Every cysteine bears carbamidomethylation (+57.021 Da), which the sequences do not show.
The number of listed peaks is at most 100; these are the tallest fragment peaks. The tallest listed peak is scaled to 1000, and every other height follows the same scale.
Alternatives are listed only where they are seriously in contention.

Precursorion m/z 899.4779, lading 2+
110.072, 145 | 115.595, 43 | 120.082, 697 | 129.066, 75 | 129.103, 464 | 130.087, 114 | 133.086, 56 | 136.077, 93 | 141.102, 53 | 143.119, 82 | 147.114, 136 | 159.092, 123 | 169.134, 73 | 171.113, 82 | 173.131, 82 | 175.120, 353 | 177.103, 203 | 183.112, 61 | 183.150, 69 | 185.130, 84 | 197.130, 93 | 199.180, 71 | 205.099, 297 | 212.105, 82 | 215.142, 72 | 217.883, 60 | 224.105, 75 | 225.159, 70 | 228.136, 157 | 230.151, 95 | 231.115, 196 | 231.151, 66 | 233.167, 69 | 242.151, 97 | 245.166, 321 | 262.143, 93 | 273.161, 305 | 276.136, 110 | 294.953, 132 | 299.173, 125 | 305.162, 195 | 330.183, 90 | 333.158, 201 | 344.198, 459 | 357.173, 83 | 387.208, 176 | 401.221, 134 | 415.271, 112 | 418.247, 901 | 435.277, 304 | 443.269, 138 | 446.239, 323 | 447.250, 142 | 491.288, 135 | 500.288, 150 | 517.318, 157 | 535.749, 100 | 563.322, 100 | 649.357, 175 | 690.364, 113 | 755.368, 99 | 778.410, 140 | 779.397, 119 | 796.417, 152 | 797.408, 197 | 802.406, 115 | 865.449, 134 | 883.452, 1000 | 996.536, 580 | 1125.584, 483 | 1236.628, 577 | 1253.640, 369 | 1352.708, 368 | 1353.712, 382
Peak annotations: immonium F (120.082) | internal AG (129.066) | y1-H2O (129.103) | y1-NH3 (130.087) | internal GL-CO (143.119) | y1 (147.114) | internal GL (171.113) | a2 (177.103) | b2 (205.099) | internal VQ (228.136) | internal TK (230.151) | internal AGL (242.151) | y2 (262.143) | b3 (276.136) | a4 (305.162) | b4 (333.158) | a5 (418.247) | b5 (446.239) | y4 (491.288) | y6 (649.357) | y7-H2O (778.410) | y7-NH3 (779.397) | y7 (796.417) | b8 (802.406) | y8-H2O (865.449) | y8 (883.452) | y9 (996.536) | y10 (1125.584) | y11-NH3 (1236.628) | y11 (1253.640) | y12 (1352.708) | y12 iso1 (1353.712)
Assignment: GFAGLVQEISFGTTKDK
Confidence: 99%
PTMs: none | Elemental formula: C81H128N20O26 | Calculated monoisotopic mass: 1796.9309 Da | Error: +5.8 ppm | Measured neutral mass: 1796.941 Da | Order not fixed by the main ion series: G1-F2, G12-T13, T14-K15

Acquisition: Derived from Homo sapiens. Fragmentation | HCD.